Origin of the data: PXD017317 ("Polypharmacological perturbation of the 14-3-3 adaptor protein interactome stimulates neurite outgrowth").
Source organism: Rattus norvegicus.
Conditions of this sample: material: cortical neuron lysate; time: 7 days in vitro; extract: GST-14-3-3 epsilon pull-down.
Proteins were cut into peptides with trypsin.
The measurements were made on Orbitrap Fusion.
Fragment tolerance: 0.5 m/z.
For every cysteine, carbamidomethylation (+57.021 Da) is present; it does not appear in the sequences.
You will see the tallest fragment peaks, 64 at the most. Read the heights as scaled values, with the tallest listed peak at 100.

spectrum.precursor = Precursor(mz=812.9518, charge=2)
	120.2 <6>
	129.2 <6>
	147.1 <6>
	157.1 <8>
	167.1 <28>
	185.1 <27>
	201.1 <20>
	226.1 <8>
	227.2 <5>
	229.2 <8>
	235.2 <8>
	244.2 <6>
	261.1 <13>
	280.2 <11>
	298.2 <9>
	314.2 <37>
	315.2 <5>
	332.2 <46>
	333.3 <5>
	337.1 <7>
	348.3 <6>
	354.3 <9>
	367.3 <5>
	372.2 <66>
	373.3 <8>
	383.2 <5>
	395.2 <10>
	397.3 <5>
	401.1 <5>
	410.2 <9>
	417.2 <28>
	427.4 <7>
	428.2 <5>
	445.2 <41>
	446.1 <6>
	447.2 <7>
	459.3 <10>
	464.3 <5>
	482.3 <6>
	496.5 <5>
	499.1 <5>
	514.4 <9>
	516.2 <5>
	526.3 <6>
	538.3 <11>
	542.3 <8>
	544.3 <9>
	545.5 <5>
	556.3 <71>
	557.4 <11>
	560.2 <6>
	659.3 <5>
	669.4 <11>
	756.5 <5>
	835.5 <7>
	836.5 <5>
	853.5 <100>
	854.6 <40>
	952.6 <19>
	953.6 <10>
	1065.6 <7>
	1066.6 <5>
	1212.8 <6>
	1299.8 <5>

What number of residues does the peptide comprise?
Peptide length = 15 residues.

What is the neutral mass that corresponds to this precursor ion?
1623.889 Da, found by subtracting 1.00728 from the m/z and multiplying the difference by 2.

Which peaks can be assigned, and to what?
immonium F at 120.2 | y1-H2O at 129.2 | y1 at 147.1 | a2 at 201.1 | b2 at 229.2 | a3 at 298.2 | y3-H2O at 354.3 | y3 at 372.2 | y3 M+1 at 373.3 | b4-H2O at 395.2 | y8++ at 427.4 | y4 at 459.3 | y5-H2O at 538.3 | b5-H2O at 542.3 | y5 at 556.3 | y5 M+1 at 557.4 | b5 at 560.2 | y6 at 669.4 | y7 at 756.5 | y8-H2O at 835.5 | y8 at 853.5 | y8 M+1 at 854.6 | y9 at 952.6 | y9 M+1 at 953.6 | y10 at 1065.6 | y10 M+1 at 1066.6 | y11 at 1212.8 | y12 at 1299.8

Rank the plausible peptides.
DLPSFLVPSLPSPQK
Conf.: very high

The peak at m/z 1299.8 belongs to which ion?
The ion observed at m/z 1299.8 is y12. It represents the last 12 residues (SFLVPSLPSPQK), charge 1+.

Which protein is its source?
Capping protein inhibiting regulator of actin dynamics (Cracd, A0ABK0LCY4), residues 901 to 915; number of other genes with the same peptide: 1.